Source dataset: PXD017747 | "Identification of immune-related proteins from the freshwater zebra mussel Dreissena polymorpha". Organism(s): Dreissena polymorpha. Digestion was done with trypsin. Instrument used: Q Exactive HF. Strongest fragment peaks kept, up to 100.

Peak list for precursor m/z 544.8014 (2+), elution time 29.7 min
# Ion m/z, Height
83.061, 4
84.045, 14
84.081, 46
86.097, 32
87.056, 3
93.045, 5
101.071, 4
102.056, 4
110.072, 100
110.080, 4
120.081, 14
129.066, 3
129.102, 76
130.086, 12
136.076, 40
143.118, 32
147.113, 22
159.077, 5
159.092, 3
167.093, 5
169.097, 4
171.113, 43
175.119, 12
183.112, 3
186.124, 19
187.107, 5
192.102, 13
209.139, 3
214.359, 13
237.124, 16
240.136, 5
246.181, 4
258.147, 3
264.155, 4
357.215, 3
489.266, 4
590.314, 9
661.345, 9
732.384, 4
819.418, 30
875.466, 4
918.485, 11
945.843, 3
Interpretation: VAVSAATNEVK, probability 0.99
Modifications: none; Chemical formula: C46H81N13O17; Calculated mass: 1087.5873 Da; Explained intensity: 50%; Bond coverage: 8 of 10; Measured neutral mass: 1087.588 Da; Order not fixed by the main ion series: V1-A2, N8-E9
Fragment assignments: E-H2O immonium (84.045) | K-NH3 immonium (84.081) | N immonium (87.056) | E immonium (102.056) | y1-H2O (129.102) | y1-NH3 (130.086) | a2 (143.118) | y1 (147.113) | b2 (171.113) | y2 (246.181) | b4 (357.215) | y4 (489.266) | y5 (590.314) | y6 (661.345) | y7 (732.384) | y8 (819.418) | y9 (918.485)